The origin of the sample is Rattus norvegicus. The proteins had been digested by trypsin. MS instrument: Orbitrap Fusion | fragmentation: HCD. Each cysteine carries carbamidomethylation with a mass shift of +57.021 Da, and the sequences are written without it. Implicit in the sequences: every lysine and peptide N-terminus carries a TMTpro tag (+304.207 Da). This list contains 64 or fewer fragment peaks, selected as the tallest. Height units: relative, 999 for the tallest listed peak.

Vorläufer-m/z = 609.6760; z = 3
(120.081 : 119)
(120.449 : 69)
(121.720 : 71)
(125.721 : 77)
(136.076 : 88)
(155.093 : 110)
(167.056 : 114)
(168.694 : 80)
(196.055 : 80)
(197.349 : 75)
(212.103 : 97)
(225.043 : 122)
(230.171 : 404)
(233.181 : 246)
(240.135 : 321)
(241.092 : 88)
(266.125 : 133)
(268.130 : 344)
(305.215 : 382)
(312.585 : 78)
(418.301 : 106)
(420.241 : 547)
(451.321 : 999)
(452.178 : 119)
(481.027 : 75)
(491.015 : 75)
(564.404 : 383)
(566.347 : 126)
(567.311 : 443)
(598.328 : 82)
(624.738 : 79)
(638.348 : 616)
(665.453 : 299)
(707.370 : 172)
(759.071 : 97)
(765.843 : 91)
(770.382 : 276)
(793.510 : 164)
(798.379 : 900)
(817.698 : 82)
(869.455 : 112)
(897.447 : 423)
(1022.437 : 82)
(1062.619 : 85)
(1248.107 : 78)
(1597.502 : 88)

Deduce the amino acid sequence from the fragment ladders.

The 3+ precursor at m/z 609.6760 corresponds to a neutral mass of 1826.006 Da.

y series from the C-terminal end, starting value H2O + H+ (19.018):
y1 451.321: +432.303 = K(+304.21)
y2 564.404: +113.083 = L/I
y3 665.453: +101.049 = T
y4 793.510: +128.057 = Q
Taking the last y ion from MH+ leaves 1033.50 = unidentified residues

Starting from a proton (1.007), the b series reads from the N-terminus:
b1 420.241: +419.234 = D with the terminal +304.21
b2 567.311: +147.070 = F
b3 638.348: +71.037 = A
b4 798.379: +160.031 = C(+57.02)
b5 897.447: +99.068 = V

The complement of y 793.510 lies 137.06 from b 897.447: H

The match is the peptide DFACVHQTLK. Its calculated mass is 1826.001 Da. The steps do not tell L from I, so the letters chosen there are not shown by the ladders.

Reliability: near certain, 99%
Fragment annotation:
y1	451.321
b4	798.379
b3	638.348
b1	420.241
b2	567.311
b5	897.447
y2	564.404
intact tag	305.215
y3	665.453
a4	770.382
y4	793.510
int. HQ	266.125
Imm-F	120.081
a5	869.455